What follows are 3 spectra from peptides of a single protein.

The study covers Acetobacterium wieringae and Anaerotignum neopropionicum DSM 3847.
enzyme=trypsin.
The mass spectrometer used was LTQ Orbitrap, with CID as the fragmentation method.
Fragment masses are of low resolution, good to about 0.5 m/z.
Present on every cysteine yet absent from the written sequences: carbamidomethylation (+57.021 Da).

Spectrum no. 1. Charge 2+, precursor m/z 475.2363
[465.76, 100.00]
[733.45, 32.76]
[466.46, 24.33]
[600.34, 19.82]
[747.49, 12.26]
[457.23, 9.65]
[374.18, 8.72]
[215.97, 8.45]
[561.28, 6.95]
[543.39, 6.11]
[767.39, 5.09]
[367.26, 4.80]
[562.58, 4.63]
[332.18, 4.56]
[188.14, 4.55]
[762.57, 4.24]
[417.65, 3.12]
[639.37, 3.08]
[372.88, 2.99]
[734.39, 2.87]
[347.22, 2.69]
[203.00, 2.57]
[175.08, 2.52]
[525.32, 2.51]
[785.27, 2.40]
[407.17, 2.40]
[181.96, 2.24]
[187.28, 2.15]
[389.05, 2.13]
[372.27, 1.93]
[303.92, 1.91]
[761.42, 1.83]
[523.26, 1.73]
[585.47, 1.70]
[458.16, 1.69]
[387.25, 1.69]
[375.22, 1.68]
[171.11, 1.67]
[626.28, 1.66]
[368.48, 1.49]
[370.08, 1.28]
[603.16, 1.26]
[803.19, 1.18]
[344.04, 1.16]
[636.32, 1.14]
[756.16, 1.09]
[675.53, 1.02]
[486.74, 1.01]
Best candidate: DSFGPVAEK
Certainty: 99%
Interpreted peaks:
y3: 347.22
y5: 543.39
y6: 600.34
y7: 747.49
y7 2+: 374.18
b2: 203.00
b4: 407.17
y5-H2O: 525.32
b3-H2O: 332.18
b4-H2O: 389.05
b8-H2O: 785.27
a2: 175.08
prec-H2O 2+: 465.76

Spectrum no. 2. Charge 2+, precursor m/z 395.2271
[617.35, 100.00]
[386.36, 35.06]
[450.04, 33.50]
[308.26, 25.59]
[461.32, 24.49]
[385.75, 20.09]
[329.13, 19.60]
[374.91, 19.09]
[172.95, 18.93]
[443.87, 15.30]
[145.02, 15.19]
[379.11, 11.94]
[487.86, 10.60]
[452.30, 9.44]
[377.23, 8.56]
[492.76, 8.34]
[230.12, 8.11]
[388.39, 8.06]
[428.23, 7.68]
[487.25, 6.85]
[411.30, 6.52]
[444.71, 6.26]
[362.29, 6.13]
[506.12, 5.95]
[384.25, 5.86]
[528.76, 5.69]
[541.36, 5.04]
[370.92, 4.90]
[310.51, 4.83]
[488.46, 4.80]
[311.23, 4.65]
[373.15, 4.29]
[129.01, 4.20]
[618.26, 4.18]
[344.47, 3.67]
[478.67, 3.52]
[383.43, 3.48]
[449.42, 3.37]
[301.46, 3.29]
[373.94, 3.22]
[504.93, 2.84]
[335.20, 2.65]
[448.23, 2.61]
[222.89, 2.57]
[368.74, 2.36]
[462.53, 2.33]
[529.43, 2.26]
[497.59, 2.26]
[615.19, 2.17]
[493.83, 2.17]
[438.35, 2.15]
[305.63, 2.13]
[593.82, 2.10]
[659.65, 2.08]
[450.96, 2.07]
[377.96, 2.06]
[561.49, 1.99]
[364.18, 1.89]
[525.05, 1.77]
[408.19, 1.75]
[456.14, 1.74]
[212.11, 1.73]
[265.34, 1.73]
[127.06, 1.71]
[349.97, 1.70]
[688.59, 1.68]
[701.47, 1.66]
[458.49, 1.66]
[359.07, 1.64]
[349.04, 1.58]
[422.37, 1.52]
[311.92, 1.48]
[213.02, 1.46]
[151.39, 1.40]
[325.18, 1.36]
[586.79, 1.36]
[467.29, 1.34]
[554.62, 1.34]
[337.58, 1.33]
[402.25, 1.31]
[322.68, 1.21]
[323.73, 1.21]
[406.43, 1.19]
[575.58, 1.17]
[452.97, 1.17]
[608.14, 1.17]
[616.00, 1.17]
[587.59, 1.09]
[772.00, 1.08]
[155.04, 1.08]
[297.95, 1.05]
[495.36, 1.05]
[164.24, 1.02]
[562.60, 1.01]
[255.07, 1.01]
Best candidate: TAGVVGTGK
Certainty: 99%
Interpreted peaks:
y4: 362.29
y5: 461.32
y7: 617.35
b2: 172.95
b3: 230.12
b4: 329.13
b5: 428.23
b4-H2O: 311.23
a2: 145.02
prec-H2O 2+: 386.36
y7 iso1: 618.26

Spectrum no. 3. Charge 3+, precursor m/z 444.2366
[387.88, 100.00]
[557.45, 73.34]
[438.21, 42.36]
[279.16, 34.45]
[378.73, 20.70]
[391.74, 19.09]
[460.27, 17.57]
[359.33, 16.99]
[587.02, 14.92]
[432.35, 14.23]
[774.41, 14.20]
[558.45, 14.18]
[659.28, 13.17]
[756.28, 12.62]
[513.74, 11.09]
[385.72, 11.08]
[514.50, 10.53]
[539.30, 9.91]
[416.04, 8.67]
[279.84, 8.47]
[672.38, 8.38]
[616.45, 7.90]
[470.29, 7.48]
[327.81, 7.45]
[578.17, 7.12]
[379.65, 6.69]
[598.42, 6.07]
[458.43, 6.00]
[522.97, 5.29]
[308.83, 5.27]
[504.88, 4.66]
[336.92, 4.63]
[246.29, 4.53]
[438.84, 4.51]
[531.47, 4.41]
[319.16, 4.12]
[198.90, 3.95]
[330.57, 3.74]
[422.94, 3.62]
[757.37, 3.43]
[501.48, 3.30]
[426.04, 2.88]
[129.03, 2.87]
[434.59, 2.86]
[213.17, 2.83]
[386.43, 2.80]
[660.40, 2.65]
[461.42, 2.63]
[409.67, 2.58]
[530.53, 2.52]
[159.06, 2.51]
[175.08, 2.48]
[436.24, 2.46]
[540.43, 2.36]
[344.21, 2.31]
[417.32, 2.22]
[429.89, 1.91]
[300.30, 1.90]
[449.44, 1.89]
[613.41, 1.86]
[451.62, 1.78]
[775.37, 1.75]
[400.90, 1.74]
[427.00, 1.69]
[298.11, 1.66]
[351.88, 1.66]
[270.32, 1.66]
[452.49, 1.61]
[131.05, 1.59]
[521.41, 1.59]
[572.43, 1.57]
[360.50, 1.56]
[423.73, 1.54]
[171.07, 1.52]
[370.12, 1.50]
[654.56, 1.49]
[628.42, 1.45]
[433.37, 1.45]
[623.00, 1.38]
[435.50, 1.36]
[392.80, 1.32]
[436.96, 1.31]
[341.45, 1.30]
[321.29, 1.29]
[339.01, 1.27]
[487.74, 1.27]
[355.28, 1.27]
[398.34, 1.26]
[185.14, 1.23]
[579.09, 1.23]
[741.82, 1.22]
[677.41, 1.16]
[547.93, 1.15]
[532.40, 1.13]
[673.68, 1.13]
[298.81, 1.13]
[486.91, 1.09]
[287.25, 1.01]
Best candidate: SAKEDKDPTLAR
Certainty: 99%
Interpreted peaks:
y1: 175.08
y2: 246.29
y3: 359.33
y4: 460.27
y5: 557.45
y5 2+: 279.16
y6: 672.38
y6 2+: 336.92
y8 2+: 458.43
y9 2+: 522.97
y10 2+: 587.02
b2: 159.06
b4: 416.04
b6: 659.28
b7: 774.41
b7 2+: 387.88
b8 2+: 436.24
y5-H2O: 539.30
y9-H2O 2+: 513.74
b7-H2O: 756.28
b7-H2O 2+: 378.73
y10 3+ or y7-H2O 2+: 391.74
prec-H2O 3+: 438.21
y3 iso1: 360.50
y4 iso1: 461.42
y5-H2O iso1: 540.43
y5 iso1: 558.45
b6 iso1: 660.40
b7 iso1: 775.37

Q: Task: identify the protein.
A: D-lactate dehydrogenase (ldhA, A0A136WBX3, Anaerotignum neopropionicum).

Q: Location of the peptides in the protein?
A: DSFGPVAEK (14-22), TAGVVGTGK (146-154), SAKEDKDPTLAR (269-280).

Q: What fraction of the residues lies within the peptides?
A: They cover 30 of 326 residues (9%).